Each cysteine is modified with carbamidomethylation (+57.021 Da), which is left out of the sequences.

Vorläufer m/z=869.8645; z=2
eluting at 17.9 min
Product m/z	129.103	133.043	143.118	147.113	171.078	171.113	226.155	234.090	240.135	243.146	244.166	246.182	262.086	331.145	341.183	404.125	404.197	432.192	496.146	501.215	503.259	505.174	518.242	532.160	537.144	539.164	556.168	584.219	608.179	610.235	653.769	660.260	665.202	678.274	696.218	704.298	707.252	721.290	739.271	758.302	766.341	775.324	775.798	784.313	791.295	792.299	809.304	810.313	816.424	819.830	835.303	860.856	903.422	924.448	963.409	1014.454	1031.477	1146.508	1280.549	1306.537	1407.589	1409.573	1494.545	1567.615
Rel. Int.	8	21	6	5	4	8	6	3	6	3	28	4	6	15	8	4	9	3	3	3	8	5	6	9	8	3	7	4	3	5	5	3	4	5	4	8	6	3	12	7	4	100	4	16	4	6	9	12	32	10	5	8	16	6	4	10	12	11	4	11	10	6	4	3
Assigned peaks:
| m/z | ion |
|---|---|
| 129.10 | y1-H2O |
| 133.04 | imm(C(cam)) |
| 143.12 | a2 |
| 147.11 | y1 |
| 171.11 | b2 |
| 226.16 | y2-H2O |
| 234.09 | internal CT-CO |
| 244.17 | y2 |
| 262.09 | internal CT |
| 331.15 | b3 |
| 404.13 | internal CDQ |
| 404.20 | y3 |
| 432.19 | b4 |
| 501.22 | y4-NH3 |
| 505.17 | internal TCDQ |
| 518.24 | y4 |
| 537.14 | internal CTCD |
| 653.77 | y10 2+ |
| 678.27 | y5 |
| 704.30 | y11 2+ |
| 707.25 | b6 |
| 739.27 | b12-NH3 2+ |
| 758.30 | y6-NH3 |
| 775.32 | y6 |
| 775.80 | y12-NH3 2+ |
| 784.31 | y12 2+ |
| 819.83 | y13 2+ |
| 835.30 | b7 |
| 860.86 | parent-NH3 2+ |
| 903.42 | y7 |
| 963.41 | b8 |
| 1014.45 | y8-NH3 |
| 1031.48 | y8 |
| 1146.51 | y9 |
| 1306.54 | y10 |
| 1407.59 | y11 |
| 1567.62 | y12 |
Proposed sequence: VACTCDQKPCNCPK selected as M+1 (prob. 0.90)
Matched intensity: 71%
Bond coverage: 13 of 13
Residues whose order the peaks leave open: none

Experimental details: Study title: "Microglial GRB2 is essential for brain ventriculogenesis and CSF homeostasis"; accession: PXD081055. organism=Mus musculus. The sample: material: whole brain; genotype: wild type (Grb2 fl/fl control). Peptides were generated by digestion with trypsin. Peptides were fragmented with HCD and the spectra were recorded on Q Exactive Plus.